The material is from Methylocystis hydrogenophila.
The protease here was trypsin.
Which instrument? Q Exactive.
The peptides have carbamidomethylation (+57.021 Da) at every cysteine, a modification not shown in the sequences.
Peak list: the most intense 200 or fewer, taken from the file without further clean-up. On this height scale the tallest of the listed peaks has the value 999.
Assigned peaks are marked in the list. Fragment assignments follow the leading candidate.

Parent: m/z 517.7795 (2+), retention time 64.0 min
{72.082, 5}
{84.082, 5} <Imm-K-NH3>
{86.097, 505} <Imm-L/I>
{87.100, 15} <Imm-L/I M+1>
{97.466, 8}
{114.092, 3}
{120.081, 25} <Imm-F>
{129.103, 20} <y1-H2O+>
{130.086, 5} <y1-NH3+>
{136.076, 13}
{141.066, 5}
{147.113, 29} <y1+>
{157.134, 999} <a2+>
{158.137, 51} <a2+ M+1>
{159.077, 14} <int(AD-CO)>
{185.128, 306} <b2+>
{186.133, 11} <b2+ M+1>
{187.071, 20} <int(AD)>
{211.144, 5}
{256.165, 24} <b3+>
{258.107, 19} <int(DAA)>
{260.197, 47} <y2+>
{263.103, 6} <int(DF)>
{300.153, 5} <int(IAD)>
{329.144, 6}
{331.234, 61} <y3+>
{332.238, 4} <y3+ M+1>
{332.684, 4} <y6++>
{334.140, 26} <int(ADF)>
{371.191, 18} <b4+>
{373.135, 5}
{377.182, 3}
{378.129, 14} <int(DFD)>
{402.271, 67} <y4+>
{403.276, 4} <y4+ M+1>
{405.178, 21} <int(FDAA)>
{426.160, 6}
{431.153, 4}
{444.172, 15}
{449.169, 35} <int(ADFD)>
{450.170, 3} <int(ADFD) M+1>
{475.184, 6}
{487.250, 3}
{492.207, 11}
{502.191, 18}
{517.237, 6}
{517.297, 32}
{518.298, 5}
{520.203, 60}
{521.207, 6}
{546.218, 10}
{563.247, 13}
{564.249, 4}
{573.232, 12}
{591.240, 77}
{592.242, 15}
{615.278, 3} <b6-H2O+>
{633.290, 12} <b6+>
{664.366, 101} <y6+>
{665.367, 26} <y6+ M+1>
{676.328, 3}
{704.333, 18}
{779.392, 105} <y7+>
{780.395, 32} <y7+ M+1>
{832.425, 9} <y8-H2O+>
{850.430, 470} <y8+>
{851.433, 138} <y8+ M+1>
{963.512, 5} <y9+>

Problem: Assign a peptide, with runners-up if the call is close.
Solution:
- AIADFDAALK (99%)

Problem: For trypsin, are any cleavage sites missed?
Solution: The peptide contains none.

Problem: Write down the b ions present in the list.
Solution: b2, b3, b4 and b6.

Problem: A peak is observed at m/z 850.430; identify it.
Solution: m/z 850.430 corresponds to y8+, i.e. the last 8 residues (ADFDAALK), charge 1+.